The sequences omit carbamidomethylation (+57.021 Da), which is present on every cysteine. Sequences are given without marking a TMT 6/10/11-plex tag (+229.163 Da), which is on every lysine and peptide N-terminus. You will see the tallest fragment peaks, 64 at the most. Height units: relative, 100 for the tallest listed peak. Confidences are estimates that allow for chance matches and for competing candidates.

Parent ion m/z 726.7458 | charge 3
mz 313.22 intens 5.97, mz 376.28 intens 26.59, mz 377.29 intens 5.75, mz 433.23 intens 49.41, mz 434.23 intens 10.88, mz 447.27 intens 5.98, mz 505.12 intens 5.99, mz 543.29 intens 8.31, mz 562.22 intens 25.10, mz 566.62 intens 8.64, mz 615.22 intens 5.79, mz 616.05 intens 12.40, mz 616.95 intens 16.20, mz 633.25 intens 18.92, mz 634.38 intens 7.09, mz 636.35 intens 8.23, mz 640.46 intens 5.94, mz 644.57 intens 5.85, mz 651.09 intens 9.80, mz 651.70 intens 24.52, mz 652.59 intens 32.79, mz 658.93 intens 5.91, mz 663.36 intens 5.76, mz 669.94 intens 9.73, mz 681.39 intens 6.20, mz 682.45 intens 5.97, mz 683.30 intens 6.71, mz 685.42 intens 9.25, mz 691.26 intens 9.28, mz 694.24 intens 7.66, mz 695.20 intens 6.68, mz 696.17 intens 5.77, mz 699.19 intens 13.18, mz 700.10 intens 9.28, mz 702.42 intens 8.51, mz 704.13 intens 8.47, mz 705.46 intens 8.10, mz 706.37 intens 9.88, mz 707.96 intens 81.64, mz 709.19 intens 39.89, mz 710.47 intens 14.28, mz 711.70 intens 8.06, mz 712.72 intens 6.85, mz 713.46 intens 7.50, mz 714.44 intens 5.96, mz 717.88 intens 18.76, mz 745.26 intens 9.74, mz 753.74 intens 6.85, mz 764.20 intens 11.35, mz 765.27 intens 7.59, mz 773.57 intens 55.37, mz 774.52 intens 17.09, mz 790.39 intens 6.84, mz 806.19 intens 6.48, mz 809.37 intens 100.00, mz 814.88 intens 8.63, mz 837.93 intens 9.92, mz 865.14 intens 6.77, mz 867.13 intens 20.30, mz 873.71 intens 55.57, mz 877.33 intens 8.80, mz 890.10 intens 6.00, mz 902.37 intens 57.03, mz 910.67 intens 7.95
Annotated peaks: 376.28 (y(1)); 377.29 (y(1) M+1); 433.23 (y(2)); 434.23 (y(2) M+1); 562.22 (y(3)); 633.25 (y(4)); 634.38 (y(4) M+1); 707.96 (b(12) 2+); 745.26 (b(5)); 764.20 (y(5)); 773.57 (b(13) 2+); 809.37 (b(14) 2+); 873.71 (b(15) 2+); 877.33 (y(6)); 902.37 (b(16) 2+)
Plausible peptides:
#1 LYPAAADTVVAIMAEGK	confident
Modifications: only the fixed ones | Formula: C93[13C]8H166N20[15N]2O28S | Precursor error: -0.7 ppm | Cleavages seen: 7 of 16 | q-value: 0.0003

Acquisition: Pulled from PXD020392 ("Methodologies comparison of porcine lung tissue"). The sample was taken from Sus scrofa domesticus. Sample conditions: material: lung tissue; tmt mix: control and hydrogen sulfide inhalation lung samples; fraction: fraction 4. Enzymatic digestion was performed using trypsin. The mass spectrometer used was Orbitrap Fusion Lumos, with CID as the fragmentation method. Fragment masses are of low resolution, good to about 0.5 m/z.